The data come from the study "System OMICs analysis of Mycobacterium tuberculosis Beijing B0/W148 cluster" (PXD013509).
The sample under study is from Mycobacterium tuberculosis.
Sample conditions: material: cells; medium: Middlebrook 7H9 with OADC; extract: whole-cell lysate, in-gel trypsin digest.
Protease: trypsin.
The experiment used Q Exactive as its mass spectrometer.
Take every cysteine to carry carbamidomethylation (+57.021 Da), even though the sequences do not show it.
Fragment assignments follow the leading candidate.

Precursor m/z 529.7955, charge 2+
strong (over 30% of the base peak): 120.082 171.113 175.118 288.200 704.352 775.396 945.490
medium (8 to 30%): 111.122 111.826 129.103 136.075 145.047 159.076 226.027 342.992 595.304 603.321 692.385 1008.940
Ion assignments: 171.113 -> b2; 175.118 -> y1; 288.200 -> y2; 603.321 -> y5; 704.352 -> y6; 775.396 -> y7; 945.490 -> y9
Leading candidate: IGLATAEDIR
Match confidence: 0.99
Runners-up: none in contention
Modifications: none
Mass error: -0.3 ppm
Explained intensity: 56%
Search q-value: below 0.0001
Taxon: Mycobacterium tuberculosis
Neutral mass: 1057.576 Da